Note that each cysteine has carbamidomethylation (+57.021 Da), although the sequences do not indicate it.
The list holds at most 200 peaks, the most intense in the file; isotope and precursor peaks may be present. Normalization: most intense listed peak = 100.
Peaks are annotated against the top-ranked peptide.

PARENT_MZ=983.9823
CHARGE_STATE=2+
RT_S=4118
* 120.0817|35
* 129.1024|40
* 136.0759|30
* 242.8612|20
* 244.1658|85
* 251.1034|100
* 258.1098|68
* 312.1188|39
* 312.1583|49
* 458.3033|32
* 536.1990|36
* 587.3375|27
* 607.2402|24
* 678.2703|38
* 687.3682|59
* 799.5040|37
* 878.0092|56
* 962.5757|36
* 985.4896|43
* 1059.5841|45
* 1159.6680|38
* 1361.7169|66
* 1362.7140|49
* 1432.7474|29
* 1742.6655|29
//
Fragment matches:
244.1658	y2
458.3033	y4
587.3375	y5
1059.5841	y9
536.1990	b4
607.2402	b5
678.2703	b6
129.1024	y1-H2O
258.1098	internal DAA
136.0759	immonium Y
Peptide: EYQDAAMVDMLLETLPK (0.90)
Elemental formula: C86H139N19O29S2 | Monoisotopic mass: 1965.9428 Da | Error: +3.7 ppm | Backbone bonds with an ion: 7 of 16 | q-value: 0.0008 | Measured neutral mass: 1965.950 Da | Residues the ladder does not order: E1-D4, M7-V8, D9-L12, T14-L15, P16-K17

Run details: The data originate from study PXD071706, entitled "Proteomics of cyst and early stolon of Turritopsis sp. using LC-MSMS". Proteomic comparison of mechanical injury-induced cysts and early stolons of the immortal jellyfish Turritopsis sp., focusing on extracellular signal sensing and translation initiation. Three biological replicates of each stage were analysed label-free. Conditions of this sample: organism: Turritopsis sp; material: early stolon; treatment: mechanical injury. Proteolytic enzyme: trypsin. The peptide ions were fragmented by HCD; the mass spectrometer was LTQ Orbitrap.